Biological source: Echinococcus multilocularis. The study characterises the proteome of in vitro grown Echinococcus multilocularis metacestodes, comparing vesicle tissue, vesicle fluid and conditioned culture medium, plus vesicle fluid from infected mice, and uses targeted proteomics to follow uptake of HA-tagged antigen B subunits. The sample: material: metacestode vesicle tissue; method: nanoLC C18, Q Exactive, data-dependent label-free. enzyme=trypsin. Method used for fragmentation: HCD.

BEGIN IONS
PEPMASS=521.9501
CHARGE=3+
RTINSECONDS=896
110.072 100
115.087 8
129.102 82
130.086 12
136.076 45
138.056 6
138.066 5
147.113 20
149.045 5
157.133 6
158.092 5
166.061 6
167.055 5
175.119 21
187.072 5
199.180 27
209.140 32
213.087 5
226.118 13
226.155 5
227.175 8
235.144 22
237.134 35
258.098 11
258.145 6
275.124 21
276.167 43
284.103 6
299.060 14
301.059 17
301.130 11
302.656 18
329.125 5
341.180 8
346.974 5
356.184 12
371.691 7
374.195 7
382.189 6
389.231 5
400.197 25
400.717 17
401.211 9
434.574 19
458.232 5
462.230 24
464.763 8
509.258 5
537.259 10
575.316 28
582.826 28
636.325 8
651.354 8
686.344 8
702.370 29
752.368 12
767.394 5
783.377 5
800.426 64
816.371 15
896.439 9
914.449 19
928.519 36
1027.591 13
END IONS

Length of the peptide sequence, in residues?
The peptide has 13 residues.

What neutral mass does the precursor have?
By the relation M = (m/z − 1.00728) × 3, M is 1562.828 Da.

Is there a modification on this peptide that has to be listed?
No, there is none to report.

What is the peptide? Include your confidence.
VYHHVKPQLGETR [99%]

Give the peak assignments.
- 175.119: y1 +R
- 276.167: y2 +T
- 462.230: y4 +GE
- 575.316: y5 +L
- 800.426: y7 +PQ
- 400.717: y7 2+
- 928.519: y8 +K
- 464.763: y8 2+
- 1027.591: y9 +V
- 582.826: y10 2+ +H
- 651.354: y11 2+ +H
- 434.574: y11 3+
- 400.197: b3 +VYH
- 537.259: b4 +H
- 636.325: b5 +V
- 158.092: y1-NH3
- 686.344: y6-NH3
- 382.189: b3-H2O
- 374.195: b6-NH3 2+
- 235.144: a2
- 509.258: a4
- 187.072: internal-GE
- 209.140: internal-HV-CO
- 226.118: internal-PQ
- 226.155: internal-KP
- 237.134: internal-HV
- 275.124: internal-HH
- 301.130: internal-YH
- 110.072: H immonium
- 136.076: Y immonium